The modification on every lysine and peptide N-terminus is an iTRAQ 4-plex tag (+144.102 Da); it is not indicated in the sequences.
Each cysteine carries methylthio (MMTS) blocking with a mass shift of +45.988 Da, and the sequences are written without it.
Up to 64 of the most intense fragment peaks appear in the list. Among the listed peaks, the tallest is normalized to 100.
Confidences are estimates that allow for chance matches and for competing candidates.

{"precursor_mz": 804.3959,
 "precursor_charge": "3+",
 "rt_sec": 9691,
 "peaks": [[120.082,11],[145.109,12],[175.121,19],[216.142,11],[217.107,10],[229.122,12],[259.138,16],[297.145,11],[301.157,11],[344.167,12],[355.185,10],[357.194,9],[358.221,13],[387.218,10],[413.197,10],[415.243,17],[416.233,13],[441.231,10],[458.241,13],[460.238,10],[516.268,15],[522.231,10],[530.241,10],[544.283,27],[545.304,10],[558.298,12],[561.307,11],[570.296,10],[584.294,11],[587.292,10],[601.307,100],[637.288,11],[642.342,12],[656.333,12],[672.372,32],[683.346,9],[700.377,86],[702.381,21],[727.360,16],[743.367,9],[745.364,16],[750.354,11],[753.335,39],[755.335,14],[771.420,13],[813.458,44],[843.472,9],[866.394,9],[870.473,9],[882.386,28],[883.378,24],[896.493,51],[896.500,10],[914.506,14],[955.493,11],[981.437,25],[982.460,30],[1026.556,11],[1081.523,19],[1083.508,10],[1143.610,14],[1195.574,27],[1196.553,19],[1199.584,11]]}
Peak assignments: [(175.121, "y1"), (522.231, "y4"), (750.354, "y6"), (387.218, "b3"), (458.241, "b4"), (587.292, "b5"), (745.364, "b7"), (955.493, "b9"), (727.360, "b7-H2O"), (145.109, "intact tag")]
Assignment: QGGAESAPIYDITDVLDTMDR (confidence 0.90)
Modifications: only the fixed ones; Chemical formula: C99[13C]3H163N26[15N]O38S; Monoisotopic mass: 2410.1444 Da; Mass error: +8.9 ppm; Bonds covered: 8 of 20; Source protein: MBL fold metallo-hydrolase (DN052_09730, A0A2W1K1W4); Protein positions: 117-137; Measured neutral mass: 2410.166 Da; Order not fixed by the main ion series: Q1-G3, S6-A7, P8-I9, Y10-V15, L16-D17, T18-D20

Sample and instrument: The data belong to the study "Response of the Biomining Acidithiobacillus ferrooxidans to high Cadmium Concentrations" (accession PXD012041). The origin of the sample is Acidithiobacillus ferrooxidans ATCC 53993. Sample conditions: strain: ATCC 53993; material: cells; itraq mix: control (114), adapted to 100 mM CdSO4 (115), 60 min shock in 75 mM CdSO4 (116). Digestion enzyme: trypsin. Data were collected on TripleTOF 5600.